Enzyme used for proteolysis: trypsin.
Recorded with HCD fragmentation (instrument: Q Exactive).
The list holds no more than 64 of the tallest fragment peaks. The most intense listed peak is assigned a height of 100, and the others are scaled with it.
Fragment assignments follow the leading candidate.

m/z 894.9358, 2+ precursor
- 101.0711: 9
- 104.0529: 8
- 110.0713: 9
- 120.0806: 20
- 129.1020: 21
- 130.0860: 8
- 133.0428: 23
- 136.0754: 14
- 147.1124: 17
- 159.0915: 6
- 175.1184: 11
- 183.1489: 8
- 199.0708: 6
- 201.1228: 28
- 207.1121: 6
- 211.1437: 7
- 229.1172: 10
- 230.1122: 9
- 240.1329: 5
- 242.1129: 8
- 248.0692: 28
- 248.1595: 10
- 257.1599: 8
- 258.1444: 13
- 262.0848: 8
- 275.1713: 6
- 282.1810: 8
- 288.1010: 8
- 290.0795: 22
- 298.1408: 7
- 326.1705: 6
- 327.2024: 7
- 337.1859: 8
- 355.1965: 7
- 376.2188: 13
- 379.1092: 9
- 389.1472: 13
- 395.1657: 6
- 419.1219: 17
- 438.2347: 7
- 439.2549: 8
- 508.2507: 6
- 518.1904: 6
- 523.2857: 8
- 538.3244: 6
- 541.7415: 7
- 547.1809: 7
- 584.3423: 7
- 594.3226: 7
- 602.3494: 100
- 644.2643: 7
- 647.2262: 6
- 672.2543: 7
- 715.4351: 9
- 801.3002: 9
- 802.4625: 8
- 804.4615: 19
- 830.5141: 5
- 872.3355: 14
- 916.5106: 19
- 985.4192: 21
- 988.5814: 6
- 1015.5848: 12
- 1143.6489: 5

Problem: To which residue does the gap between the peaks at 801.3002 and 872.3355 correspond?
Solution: The separation is 71.0353, consistent with alanine (A) at residue mass 71.0371.

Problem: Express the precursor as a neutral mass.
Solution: In daltons, 1787.857, from (m/z − 1.00728) × 2.

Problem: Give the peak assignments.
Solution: 101.0711 [imm Q]; 104.0529 [imm M]; 110.0713 [imm H]; 120.0806 [imm F]; 129.1020 [y1-H2O]; 130.0860 [y1-NH3]; 133.0428 [imm C(cam)]; 147.1124 [y1]; 248.0692 [b2]; 257.1599 [y2-H2O]; 258.1444 [y2-NH3]; 275.1713 [y2]; 282.1810 [internal-ALP]; 376.2188 [y3]; 379.1092 [b3]; 395.1657 [internal-GHEA]; 523.2857 [y4]; 541.7415 [b10^2]; 594.3226 [y5]; 644.2643 [a6]; 672.2543 [b6]; 801.3002 [b7]; 804.4615 [y7]; 872.3355 [b8]; 985.4192 [b9]; 988.5814 [y9]

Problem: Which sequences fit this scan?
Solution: SC(cam)MVGHEALPLAFTQK
How sure: 99%

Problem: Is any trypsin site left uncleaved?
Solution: Zero.

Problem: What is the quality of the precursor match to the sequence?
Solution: That is an error of -7.2 ppm, since the calculated m/z is 894.9422.